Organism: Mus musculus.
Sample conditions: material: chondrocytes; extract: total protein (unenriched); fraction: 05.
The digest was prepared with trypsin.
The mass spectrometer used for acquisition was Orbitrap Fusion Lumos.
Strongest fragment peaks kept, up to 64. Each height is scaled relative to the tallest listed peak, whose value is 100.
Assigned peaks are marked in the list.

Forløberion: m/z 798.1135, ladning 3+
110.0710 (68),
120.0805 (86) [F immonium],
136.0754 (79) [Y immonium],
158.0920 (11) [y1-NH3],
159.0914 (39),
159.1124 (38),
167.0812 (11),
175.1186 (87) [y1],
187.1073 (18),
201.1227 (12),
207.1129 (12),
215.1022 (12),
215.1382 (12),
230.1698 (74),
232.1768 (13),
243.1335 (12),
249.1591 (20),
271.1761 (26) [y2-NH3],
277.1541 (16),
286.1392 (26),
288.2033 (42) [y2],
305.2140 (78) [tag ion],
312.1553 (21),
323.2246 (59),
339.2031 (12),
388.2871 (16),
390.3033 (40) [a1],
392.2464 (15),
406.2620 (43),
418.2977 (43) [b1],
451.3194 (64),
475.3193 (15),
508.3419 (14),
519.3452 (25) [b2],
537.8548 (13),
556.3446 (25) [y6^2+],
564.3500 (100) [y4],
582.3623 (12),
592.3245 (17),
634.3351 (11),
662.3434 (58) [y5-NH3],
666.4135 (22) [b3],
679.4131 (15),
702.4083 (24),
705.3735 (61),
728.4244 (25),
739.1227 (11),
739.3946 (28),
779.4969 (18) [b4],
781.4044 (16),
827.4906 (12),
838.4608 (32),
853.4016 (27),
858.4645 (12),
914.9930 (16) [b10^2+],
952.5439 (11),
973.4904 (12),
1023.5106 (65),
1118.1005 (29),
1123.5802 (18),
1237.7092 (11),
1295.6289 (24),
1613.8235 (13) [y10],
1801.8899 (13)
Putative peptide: (+304.21)-LTFLEEEDK(+304.21)DLYIR [high]
Chemical formula: C97[13C]14H176N20[15N]4O33
Theoretical neutral mass: 2391.3183 Da
Matched intensity: 40%
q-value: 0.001
Neutral mass: 2391.319 Da
Order taken from the database: E5-D8, K9-D10, L11-Y12